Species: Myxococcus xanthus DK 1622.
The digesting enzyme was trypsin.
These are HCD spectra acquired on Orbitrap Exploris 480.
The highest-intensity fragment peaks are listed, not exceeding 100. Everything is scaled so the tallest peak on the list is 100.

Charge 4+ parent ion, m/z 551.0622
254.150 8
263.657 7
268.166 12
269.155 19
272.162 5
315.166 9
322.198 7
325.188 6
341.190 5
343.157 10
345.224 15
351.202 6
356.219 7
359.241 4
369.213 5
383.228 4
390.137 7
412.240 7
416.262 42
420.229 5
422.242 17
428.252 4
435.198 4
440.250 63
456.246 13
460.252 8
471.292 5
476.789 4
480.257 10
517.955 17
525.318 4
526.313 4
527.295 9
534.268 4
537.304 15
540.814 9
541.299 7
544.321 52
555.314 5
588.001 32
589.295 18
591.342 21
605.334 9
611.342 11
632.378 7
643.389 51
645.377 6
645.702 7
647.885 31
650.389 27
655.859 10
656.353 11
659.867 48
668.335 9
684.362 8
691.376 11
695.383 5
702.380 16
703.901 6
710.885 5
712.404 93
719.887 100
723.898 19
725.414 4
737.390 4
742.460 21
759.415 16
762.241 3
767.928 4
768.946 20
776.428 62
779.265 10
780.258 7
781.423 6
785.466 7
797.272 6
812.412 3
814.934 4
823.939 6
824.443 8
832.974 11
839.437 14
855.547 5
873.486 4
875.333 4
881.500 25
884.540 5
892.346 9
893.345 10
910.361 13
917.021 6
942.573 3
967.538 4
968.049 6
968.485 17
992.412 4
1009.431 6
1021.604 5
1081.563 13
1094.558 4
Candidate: PAVTAPIIGATKLEHLEDAVR
ID confidence: 99%
Precursor mass error: -0.8 ppm
Backbone bonds with an ion: 16 of 20
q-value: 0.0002
Protein match: Oxidoreductase, aldo/keto reductase family (MXAN_4003, Q1D590)
Taxon: Myxococcus xanthus
Fragment annotation: 254.150 -> int. AVT-H2O, 268.166 -> b3, 272.162 -> int. AVT, 345.224 -> y3, 351.202 -> b4-H2O, 369.213 -> b4, 383.228 -> int. TAPI, 422.242 -> b5-H2O, 440.250 -> b5, 460.252 -> y4, 480.257 -> y13³⁺, 517.955 -> y14³⁺, 537.304 -> b6, 588.001 -> y16³⁺, 589.295 -> y5, 605.334 -> y10²⁺, 632.378 -> b7-H2O, 650.389 -> b7, 655.859 -> y11²⁺, 684.362 -> y6-H2O, 691.376 -> y12²⁺, 702.380 -> y6, 710.885 -> y13-H2O²⁺, 719.887 -> y13²⁺, 776.428 -> y14²⁺, 832.974 -> y15²⁺, 839.437 -> y7, 881.500 -> y16²⁺, 917.021 -> y17²⁺, 967.538 -> y18²⁺, 968.485 -> y8, 1081.563 -> y9